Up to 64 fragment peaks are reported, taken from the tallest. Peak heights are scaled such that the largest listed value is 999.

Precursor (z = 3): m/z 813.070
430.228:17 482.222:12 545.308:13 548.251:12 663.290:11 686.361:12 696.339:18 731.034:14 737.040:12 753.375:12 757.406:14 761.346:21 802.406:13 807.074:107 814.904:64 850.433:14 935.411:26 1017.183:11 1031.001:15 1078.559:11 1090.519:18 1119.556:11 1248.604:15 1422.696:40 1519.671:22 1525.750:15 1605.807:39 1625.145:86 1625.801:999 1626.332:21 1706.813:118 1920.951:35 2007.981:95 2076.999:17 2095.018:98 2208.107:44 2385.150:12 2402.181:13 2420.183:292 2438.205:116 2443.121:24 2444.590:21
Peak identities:
430.228  b4+
686.361  b12-H2O++
807.074  prec-H2O+++
935.411  y7+
1031.001  b17++
1248.604  y10+
1706.813  y14+
1920.951  y15+
2007.981  y16+
2076.999  y17-H2O+
2095.018  y17+
2208.107  y18+
Ranking:
1) QTLSSK(+86.04)EESISILHEEYETK - uncertain, 40%
2) something unlisted - uncertain, 60%
Precursor neutral mass: 2436.188 Da

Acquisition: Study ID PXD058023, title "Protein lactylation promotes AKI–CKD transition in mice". Sample organism: Mus musculus. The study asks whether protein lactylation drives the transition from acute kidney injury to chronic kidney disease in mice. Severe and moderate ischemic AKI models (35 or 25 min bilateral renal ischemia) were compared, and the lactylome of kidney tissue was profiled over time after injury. The sample: material: kidney. Proteolysis: trypsin. Recorded on timsTOF Pro. The peak lists were processed by MaxQuant, which moves fragments of known charge to their 1+ m/z.